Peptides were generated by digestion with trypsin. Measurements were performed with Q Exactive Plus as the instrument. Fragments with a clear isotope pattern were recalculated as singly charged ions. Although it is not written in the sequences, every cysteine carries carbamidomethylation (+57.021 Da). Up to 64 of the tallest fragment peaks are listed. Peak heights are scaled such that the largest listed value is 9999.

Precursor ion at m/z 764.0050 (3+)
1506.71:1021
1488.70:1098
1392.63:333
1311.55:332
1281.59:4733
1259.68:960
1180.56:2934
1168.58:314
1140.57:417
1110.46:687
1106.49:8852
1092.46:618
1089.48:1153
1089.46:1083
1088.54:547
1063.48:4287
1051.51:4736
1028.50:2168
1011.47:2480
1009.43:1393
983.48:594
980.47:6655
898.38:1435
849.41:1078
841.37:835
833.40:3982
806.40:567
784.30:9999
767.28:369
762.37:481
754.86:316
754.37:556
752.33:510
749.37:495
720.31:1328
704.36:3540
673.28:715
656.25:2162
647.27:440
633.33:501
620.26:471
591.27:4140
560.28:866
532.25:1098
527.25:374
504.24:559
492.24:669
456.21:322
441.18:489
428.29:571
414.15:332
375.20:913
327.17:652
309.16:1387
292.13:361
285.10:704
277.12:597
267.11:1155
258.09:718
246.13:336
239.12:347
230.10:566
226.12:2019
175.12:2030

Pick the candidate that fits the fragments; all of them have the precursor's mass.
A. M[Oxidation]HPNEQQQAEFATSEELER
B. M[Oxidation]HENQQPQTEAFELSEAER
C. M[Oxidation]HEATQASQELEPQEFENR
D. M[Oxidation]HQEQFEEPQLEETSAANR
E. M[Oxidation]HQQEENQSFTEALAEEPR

B
Matching the b and y ions to the spectrum gives 7 for A, 18 for B, 3 for C, 2 for D and 2 for E.

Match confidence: confident, 98%
Explained peaks:
175.12,y1
375.20,y3
504.24,y4
591.27,y5
704.36,y6
833.40,y7
980.47,y8
1051.51,y9
1180.56,y10
1281.59,y11
1506.71,y13
285.10,b2
414.15,b3
656.25,b5
784.30,b6
441.18,b7++
1110.46,b9
620.26,b10++
1392.63,y12-NH3
1488.70,y13-H2O
1063.48,y18-NH3++
767.28,b6-NH3
1092.46,b9-H2O
647.27,b11-NH3++
720.31,b12-H2O++
841.37,b14-H2O++
226.12,internal-QP
239.12,internal-HE-CO
267.11,internal-HE
277.12,internal-FE
309.16,internal-PQT-H2O
327.17,internal-PQT
456.21,internal-PQTE
527.25,internal-PQTEA